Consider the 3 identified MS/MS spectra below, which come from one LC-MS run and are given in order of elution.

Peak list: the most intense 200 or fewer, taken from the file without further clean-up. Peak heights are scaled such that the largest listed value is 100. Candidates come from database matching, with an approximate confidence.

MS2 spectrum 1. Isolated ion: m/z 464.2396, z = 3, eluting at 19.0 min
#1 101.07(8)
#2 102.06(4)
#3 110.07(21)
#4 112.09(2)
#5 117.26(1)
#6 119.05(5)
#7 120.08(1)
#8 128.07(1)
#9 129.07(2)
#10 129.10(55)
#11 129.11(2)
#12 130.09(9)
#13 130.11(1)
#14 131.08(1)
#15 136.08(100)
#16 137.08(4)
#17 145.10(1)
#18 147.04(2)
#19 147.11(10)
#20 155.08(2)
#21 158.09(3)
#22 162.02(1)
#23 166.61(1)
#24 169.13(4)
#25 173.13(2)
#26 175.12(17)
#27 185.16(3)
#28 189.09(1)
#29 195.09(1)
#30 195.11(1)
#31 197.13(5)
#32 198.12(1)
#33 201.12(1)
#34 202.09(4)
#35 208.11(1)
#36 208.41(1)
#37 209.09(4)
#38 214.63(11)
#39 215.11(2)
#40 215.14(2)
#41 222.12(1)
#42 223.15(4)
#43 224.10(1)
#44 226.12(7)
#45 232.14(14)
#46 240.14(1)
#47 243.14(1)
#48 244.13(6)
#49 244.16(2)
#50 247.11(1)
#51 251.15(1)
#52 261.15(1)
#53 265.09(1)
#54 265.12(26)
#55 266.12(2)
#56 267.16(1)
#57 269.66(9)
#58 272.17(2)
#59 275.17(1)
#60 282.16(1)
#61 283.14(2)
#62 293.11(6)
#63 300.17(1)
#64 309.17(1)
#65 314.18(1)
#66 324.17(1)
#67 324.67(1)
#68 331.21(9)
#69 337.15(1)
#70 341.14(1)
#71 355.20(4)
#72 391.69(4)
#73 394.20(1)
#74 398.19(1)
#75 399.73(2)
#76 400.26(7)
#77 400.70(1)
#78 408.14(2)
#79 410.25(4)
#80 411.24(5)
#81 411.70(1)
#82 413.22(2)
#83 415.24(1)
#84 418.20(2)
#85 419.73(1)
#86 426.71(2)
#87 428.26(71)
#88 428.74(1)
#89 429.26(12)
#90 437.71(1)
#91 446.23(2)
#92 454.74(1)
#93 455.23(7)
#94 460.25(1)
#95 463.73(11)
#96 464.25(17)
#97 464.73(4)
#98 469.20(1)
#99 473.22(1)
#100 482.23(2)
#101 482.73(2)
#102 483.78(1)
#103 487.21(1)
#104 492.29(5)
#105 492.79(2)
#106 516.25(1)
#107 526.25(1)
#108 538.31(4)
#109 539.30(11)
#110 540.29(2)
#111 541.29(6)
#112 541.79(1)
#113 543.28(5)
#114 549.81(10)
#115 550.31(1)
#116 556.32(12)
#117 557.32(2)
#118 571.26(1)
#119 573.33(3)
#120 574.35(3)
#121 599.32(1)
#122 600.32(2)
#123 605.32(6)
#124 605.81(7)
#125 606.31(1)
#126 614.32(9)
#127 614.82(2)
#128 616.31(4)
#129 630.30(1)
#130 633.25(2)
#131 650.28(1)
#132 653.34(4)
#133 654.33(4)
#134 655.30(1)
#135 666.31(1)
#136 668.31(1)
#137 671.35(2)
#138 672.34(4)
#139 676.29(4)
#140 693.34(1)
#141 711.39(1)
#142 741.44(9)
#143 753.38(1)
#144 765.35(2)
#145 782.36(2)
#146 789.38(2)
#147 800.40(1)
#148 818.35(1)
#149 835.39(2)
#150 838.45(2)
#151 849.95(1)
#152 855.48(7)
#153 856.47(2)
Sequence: YEDKNGKQPVGR
Conf.: near certain
Other contenders: -
PTMs: none; Matched intensity: 59%
Matched peaks: 175.12 [y_1 +R], 232.14 [y_2 +G], 331.21 [y_3 +V], 428.26 [y_4 +P], 214.63 [y_4^2], 556.32 [y_5 +Q], 741.44 [y_7 +GK], 855.48 [y_8 +N], 492.29 [y_9^2 +K], 549.81 [y_10^2 +D], 614.32 [y_11^2 +E], 293.11 [b_2 +YE], 408.14 [b_3 +D], 650.28 [b_5 +KN], 835.39 [b_7 +GK], 418.20 [b_7^2], 482.23 [b_8^2 +Q], 158.09 [y_1-NH3], 215.11 [y_2-NH3], 314.18 [y_3-NH3], 410.25 [y_4-H2O], 411.24 [y_4-NH3], 539.30 [y_5-NH3], 838.45 [y_8-NH3], 419.73 [y_8-NH3^2], 483.78 [y_9-NH3^2], 541.29 [y_10-NH3^2], 605.32 [y_11-H2O^2], 605.81 [y_11-NH3^2], 633.25 [b_5-NH3], 473.22 [b_8-H2O^2], 265.12 [a_2], 169.13 [int(PV-CO)], 197.13 [int(PV)], 198.12 [int(QP-CO)], 226.12 [int(QP)], 244.13 [int(DK)], 300.17 [int(KNG)], 487.21 [int(EDKN)], 101.07 [Imm-Q], 102.06 [Imm-E], 112.09 [Imm-R-NH3], 129.11 [Imm-R], 136.08 [Imm-Y], 137.08 [Imm-Y isotope], 215.14 [y_4^2 isotope], 266.12 [a_2 isotope], 429.26 [y_4 isotope], 482.73 [b_8^2 isotope], 492.79 [y_9^2 isotope], 541.79 [y_10-NH3^2 isotope], 550.31 [y_10^2 isotope], 557.32 [y_5 isotope], 614.82 [y_11^2 isotope], 856.47 [y_8 isotope]

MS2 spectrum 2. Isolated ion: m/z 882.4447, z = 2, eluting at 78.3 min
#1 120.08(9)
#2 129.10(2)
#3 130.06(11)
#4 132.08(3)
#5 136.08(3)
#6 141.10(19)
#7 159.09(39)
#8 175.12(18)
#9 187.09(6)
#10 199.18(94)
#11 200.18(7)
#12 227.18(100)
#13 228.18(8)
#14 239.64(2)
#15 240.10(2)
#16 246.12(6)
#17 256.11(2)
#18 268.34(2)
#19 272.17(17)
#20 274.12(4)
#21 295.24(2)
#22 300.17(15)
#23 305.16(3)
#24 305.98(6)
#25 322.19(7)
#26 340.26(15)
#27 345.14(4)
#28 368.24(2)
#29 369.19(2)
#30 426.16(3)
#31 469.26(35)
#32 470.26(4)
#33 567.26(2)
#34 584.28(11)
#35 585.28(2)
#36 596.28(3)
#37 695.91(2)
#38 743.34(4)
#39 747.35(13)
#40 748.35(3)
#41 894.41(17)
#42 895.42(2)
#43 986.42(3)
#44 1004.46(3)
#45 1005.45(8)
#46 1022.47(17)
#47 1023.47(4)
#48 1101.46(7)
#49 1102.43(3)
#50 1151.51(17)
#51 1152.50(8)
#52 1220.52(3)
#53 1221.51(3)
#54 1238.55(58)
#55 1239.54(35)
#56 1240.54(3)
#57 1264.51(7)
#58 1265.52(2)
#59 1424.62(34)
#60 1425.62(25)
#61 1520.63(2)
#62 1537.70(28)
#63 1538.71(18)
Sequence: IILWSEQFYDFFR
Conf.: near certain
Other contenders: -
PTMs: none; Matched intensity: 87%
Matched peaks: 175.12 [y_1 +R], 322.19 [y_2 +F], 469.26 [y_3 +F], 584.28 [y_4 +D], 747.35 [y_5 +Y], 894.41 [y_6 +F], 1022.47 [y_7 +Q], 1151.51 [y_8 +E], 1238.55 [y_9 +S], 1424.62 [y_10 +W], 1537.70 [y_11 +L], 227.18 [b_2 +II], 340.26 [b_3 +L], 305.16 [y_2-NH3], 1004.46 [y_7-H2O], 1005.45 [y_7-NH3], 1221.51 [y_9-NH3], 199.18 [a_2], 246.12 [int(WS-CO)], 256.11 [int(WS-H2O)], 272.17 [int(LW-CO)], 274.12 [int(WS)], 300.17 [int(LW)], 345.14 [int(SEQ)], 426.16 [int(FYD)], 120.08 [Imm-F], 136.08 [Imm-Y], 159.09 [Imm-W], 200.18 [a_2 isotope], 228.18 [b_2 isotope], 470.26 [y_3 isotope], 748.35 [y_5 isotope], 895.42 [y_6 isotope], 1152.50 [y_8 isotope], 1239.54 [y_9 isotope], 1240.54 [y_9 2nd isotope], 1425.62 [y_10 isotope], 1538.71 [y_11 isotope]

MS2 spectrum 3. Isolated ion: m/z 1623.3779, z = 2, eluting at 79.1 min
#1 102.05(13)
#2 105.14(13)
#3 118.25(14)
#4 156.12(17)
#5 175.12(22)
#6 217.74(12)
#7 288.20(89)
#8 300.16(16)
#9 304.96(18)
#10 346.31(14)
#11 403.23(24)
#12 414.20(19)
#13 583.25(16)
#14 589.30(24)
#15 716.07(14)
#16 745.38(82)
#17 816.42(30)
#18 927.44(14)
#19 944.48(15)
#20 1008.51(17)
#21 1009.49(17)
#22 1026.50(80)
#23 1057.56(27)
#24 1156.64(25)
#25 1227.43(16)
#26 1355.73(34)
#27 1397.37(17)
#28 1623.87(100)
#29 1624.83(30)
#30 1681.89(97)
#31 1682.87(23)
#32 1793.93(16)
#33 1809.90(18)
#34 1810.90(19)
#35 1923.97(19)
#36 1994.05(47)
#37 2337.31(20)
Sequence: DVGLEVLDNALLALQGPTAAQVLQAGVADDLR
Conf.: very likely
Other contenders: -
PTMs: none; Matched intensity: 62%
Matched peaks: 175.12 [y_1 +R], 288.20 [y_2 +L], 403.23 [y_3 +D], 589.30 [y_5 +AD], 745.38 [y_7 +GV], 816.42 [y_8 +A], 944.48 [y_9 +Q], 1057.56 [y_10 +L], 1156.64 [y_11 +V], 1355.73 [y_13 +AQ], 1681.89 [y_17], 1994.05 [y_20 +ALQ], 1026.50 [b_10], 927.44 [y_9-NH3], 1008.51 [b_10-H2O], 1009.49 [b_10-NH3], 300.16 [int(GLE)], 414.20 [int(LDNA)]

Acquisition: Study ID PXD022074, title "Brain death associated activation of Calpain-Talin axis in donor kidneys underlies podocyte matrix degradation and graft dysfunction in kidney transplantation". Sample species: Homo sapiens. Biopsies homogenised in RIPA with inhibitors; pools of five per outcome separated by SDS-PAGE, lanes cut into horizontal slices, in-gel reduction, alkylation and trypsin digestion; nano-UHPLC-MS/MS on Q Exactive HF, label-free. Sample details: run type: fraction series; material: kidney cortex biopsy, pooled; fraction: gel slice 16. Cleavage enzyme: trypsin. The mass spectrometer used for acquisition was Q Exactive HF.